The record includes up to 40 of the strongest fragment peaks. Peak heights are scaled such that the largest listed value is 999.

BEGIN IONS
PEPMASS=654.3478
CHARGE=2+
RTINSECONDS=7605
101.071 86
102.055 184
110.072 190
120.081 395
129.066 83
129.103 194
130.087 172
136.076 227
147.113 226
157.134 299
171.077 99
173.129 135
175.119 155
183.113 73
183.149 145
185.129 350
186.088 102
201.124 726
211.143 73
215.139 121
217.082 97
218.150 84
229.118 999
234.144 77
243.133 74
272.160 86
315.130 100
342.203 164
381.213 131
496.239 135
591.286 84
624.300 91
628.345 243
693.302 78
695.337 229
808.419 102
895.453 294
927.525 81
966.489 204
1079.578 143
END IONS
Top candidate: VELASLAQDFSK (confidence 0.99)
Monoisotopic mass: 1306.6769 Da; Backbone bonds with an ion: 10 of 11; Organism: Caenorhabditis elegans; Residues whose order the peaks leave open: V1-E2
Ion assignments: y1 +K (147.11), y2 +S (234.14), y3 +F (381.21), y4 +D (496.24), y5 +Q (624.30), y6 +A (695.34), y7 +L (808.42), y8 +S (895.45), y9 +A (966.49), y10 +L (1079.58), b2 +VE (229.12), b3 +L (342.20), y1-H2O (129.10), y1-NH3 (130.09), a2 (201.12), internal-LA-CO (157.13), internal-LA (185.13), internal-EL-CO (215.14), internal-EL (243.13), internal-LAS (272.16), internal-AQD (315.13), Imm-Q (101.07), Imm-E (102.06), Imm-F (120.08)

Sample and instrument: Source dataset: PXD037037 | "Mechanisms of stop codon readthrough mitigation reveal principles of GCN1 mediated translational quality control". The study covers Caenorhabditis elegans and Homo sapiens. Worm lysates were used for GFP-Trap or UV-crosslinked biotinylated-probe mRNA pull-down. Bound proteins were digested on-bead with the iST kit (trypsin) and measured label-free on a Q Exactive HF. Digestion: trypsin. Instrument: Q Exactive HF (fragmentation by HCD).